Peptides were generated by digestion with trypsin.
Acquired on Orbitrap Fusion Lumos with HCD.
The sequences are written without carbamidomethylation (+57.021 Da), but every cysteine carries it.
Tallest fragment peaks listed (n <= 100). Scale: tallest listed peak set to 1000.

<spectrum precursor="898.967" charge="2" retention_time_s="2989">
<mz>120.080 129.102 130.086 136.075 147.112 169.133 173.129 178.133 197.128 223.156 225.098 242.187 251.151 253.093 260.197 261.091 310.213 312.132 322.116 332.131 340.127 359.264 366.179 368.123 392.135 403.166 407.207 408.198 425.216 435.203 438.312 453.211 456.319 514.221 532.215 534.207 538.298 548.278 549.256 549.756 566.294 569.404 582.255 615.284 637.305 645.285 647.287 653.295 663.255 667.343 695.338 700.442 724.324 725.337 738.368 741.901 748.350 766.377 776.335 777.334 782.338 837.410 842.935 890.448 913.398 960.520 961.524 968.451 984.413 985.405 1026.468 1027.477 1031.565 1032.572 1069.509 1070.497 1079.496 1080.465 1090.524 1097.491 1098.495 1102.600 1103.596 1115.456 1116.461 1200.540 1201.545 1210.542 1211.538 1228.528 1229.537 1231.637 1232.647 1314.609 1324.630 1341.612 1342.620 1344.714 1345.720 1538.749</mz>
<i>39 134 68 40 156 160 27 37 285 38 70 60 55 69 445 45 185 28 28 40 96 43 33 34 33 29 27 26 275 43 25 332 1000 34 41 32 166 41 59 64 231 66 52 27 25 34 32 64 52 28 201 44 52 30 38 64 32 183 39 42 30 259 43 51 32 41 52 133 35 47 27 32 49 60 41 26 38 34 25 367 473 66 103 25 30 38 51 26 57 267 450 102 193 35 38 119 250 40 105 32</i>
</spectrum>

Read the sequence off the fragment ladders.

Given a precursor m/z of 898.967 and a charge of 2+, the neutral mass equals 1795.919 Da.

y ladder from the C-terminus, baseline water + proton = 19.018:
y1 147.112: +128.094 = K
y2 260.197: +113.085 = L/I
y3 359.264: +99.067 = V
y4 456.319: +97.055 = P
y5 569.404: +113.085 = L/I
y6 700.442: +131.038 = M
y8 960.520: +260.078 = tentatively E + M, order unknown
y9 1031.565: +71.045 = A
y10 1102.600: +71.035 = A
y11 1231.637: +129.037 = E
y12 1344.714: +113.077 = L/I
From the last y ion up to MH+: 452.21 = a gap (residues unknown)

Series: b; read from: N-terminus; start: a proton (1.007):
b 453.211: +452.204 = a gap (residues unknown)
b 566.294: +113.083 = L/I
b 695.338: +129.044 = E
b 766.377: +71.039 = A
b 837.410: +71.033 = A
b 968.451: +131.041 = M
b 1097.491: +129.040 = E
b 1228.528: +131.037 = M
b 1341.612: +113.084 = L/I

Partial sequence: {452.204}LEAAMEMLPVLK. Any L could be I.

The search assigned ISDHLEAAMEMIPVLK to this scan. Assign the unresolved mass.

452.204: ISDH, 452.202 by calculation
Its calculated mass is 1795.921 Da, and the precursor gives 1795.919.

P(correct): 0.99
Fragment ions: y1-18 129.102; y1-17 130.086; y1 147.112; PV-28 internal 169.133; a2 173.129; PV internal 197.128; HL-28 internal 223.156; DH-28 internal 225.098; y2-18 242.187; HL internal 251.151; DH internal 253.093; y2 260.197; ME internal 261.091; IPV internal 310.213; SDH-18 internal 322.116; SDH internal 340.127; y3 359.264; DHL internal 366.179; EAAM internal 403.166; a4 425.216; b4-18 435.203; b4 453.211; y4 456.319; a5 538.298; b5-18 548.278; b10^2+ 549.256; b10^2+ isotope 549.756; b5 566.294; y5 569.404; a6 667.343; b6 695.338; y6 700.442; b7-18 748.350; b7 766.377; b8 837.410; precursor-17^2+ 890.448; y8 960.520; b9 968.451; y9 1031.565; y9 isotope 1032.572; b10-18 1079.496; b10 1097.491; b10 isotope 1098.495; y10 1102.600; a11 1200.540; a11 isotope 1201.545; b11-18 1210.542; b11 1228.528; y11 1231.637; b12 1341.612; y12 1344.714